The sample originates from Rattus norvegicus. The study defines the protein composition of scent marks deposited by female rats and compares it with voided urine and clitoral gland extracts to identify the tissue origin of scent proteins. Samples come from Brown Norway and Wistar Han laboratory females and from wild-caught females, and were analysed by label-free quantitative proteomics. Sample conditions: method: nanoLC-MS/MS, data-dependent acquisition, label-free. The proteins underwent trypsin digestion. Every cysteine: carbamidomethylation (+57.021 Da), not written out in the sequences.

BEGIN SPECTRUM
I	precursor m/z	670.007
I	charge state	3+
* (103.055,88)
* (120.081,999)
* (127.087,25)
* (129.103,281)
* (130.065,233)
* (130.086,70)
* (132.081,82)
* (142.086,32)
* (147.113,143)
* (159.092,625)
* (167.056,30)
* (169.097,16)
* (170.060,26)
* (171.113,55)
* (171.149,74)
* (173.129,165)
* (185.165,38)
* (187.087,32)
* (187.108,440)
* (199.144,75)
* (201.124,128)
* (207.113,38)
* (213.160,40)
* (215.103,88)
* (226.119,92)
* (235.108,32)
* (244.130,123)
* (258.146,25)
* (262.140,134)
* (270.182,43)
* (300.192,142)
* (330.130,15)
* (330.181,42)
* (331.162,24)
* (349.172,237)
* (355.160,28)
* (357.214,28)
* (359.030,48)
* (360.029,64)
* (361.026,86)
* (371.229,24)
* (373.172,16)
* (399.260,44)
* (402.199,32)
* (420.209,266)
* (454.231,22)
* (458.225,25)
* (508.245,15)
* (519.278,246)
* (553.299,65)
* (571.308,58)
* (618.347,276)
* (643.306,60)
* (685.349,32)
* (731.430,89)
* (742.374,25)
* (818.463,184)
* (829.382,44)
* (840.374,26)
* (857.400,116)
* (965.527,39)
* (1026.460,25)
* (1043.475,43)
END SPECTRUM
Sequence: DVDKLNGDWFSIVVASDK
Reliability: 99%
Other contenders: none close
Calculated mass: 2006.9949 Da
Explained peaks: 147.113 y1, 262.140 y2, 349.172 y3, 420.209 y4, 519.278 y5, 618.347 y6, 731.430 y7, 818.463 y8, 965.527 y9, 215.103 b2, 330.130 b3, 458.225 b4, 571.308 b5, 685.349 b6, 742.374 b7, 857.400 b8, 1043.475 b9, 129.103 y1-H2O, 130.086 y1-NH3, 244.130 y2-H2O, 331.162 y3-H2O, 402.199 y4-H2O, 357.214 y7-H2O(2+), 553.299 b5-H2O, 840.374 b8-NH3, 1026.460 b9-NH3, 187.108 a2, 171.113 int. VA, 171.149 int. VV-CO, 173.129 int. SI-CO, 185.165 int. IV-CO, 199.144 int. VV, 201.124 int. SI, 207.113 int. FS-CO, 213.160 int. IV, 235.108 int. FS, 258.146 int. VAS, 270.182 int. VVA, 300.192 int. SIV, 373.172 int. VASD, 399.260 int. SIVV, 120.081 immonium F, 159.092 immonium W